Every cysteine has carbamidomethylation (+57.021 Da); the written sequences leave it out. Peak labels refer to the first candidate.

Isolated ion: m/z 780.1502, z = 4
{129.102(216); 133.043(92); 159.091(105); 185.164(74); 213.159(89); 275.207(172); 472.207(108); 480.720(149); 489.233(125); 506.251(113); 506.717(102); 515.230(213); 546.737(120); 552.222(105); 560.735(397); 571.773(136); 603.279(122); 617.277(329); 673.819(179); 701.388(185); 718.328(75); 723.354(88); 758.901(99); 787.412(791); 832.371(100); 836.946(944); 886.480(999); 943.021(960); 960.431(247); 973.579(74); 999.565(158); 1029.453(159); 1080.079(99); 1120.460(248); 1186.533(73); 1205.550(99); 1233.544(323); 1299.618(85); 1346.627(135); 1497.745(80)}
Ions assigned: 129.102 y1-H2O | 133.043 C(cam) immonium | 159.091 W immonium | 185.164 internal-IV-CO | 213.159 internal-IV | 275.207 y2 | 472.207 b7-NH3(2+) | 480.720 b7(2+) | 506.251 b3 | 552.222 b8-NH3(2+) | 560.735 b8(2+) | 617.277 b9(2+) | 673.819 b10(2+) | 701.388 y12(2+) | 718.328 b5 | 723.354 b11(2+) | 758.901 y13(2+) | 787.412 y14(2+) | 832.371 b6 | 836.946 y15(2+) | 886.480 y16(2+) | 943.021 y17(2+) | 960.431 b7 | 973.579 y8 | 999.565 y18(2+) | 1120.460 b8 | 1205.550 a9 | 1233.544 b9 | 1346.627 b10
Possible peptides:
* WYRPDNQCIIVVGDVDVDRTEAQIKK (99%)
Mods: only the fixed ones; Formula: C136H217N39O43S; Theoretical neutral mass: 3116.5713 Da; Cleavages seen: 13 of 25; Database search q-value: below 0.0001; Order taken from the database: W1-R3, P4-D5, V15-D18, R19-I24

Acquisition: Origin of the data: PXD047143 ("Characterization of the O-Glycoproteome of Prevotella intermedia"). Species sampled: Prevotella intermedia ATCC 25611 = DSM 20706. Conditions of this sample: strain: ATCC 25611. Proteolysis was carried out with trypsin. Acquisition was done on Orbitrap Fusion Lumos.